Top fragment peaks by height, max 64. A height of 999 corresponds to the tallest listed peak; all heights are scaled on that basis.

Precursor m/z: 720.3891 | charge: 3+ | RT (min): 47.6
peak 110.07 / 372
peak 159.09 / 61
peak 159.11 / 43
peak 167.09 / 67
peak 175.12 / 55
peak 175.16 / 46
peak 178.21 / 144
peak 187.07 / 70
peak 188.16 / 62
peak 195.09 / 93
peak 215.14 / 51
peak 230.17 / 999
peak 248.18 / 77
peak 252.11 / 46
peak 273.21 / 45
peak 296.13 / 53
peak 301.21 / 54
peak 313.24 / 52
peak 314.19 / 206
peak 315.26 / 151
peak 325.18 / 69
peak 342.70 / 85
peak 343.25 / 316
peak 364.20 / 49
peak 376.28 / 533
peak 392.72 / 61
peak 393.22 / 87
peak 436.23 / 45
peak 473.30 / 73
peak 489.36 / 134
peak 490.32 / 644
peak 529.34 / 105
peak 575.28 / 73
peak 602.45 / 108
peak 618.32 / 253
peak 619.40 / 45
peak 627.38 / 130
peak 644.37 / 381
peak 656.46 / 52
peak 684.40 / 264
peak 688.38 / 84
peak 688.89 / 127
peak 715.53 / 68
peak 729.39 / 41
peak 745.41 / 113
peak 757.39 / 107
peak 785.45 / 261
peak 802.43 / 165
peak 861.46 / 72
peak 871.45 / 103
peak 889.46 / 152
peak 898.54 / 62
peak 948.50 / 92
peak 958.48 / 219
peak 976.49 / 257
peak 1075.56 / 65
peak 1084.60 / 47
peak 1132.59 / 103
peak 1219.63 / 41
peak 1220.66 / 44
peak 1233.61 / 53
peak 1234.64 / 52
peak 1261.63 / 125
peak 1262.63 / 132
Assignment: [TMT6plex]-LWDTGSSVGEITGHNK[TMT6plex]
Probability: 0.99
Modified residues: a TMT 6/10/11-plex tag on the N-terminus and a TMT 6/10/11-plex tag on K16
Elemental formula: C89[13C]8H153N23[15N]2O30
Monoisotopic mass: 2158.1424 Da
Precursor error: +1.4 ppm
Matched intensity: 72%
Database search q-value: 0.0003
Organism: Mus musculus
Termini: one end was not made by the enzyme
Labelled peaks:
ion	m/z
imm. H	110.07
imm. W	159.09
int. GH-CO	167.09
int. GE	187.07
int. GH	195.09
int. IT	215.14
intact tag	230.17
int. HN	252.11
int. TGH	296.13
y3++	314.19
a1+	315.26
y4++	342.70
b1+	343.25
y1+	376.28
y5++	393.22
y2-NH3+	473.30
y2+	490.32
b2+	529.34
y3+	627.38
y4+	684.40
b4+	745.41
y5+	785.45
b5+	802.43
a6+	861.46
b6-H2O+	871.45
b6+	889.46
y6+	898.54
a7+	948.50
b7-H2O+	958.48
b7+	976.49
b8+	1075.56
y8+	1084.60
b9+	1132.59
b10+	1261.63
b10+ 13C	1262.63

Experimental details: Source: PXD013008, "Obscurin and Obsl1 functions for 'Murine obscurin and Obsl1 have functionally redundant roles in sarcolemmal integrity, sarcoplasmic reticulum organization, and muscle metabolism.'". Sample: Mus musculus. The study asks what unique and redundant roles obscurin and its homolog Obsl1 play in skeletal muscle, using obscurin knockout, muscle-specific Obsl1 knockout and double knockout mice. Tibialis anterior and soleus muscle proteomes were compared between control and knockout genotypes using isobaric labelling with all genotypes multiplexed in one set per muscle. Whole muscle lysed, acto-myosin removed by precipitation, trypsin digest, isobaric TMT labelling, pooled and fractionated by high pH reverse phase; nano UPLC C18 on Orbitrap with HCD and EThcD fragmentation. Sample conditions: run type: fraction series; material: soleus muscle. The proteins were cleaved with trypsin. MS instrument: LTQ Orbitrap Elite | fragmentation: HCD.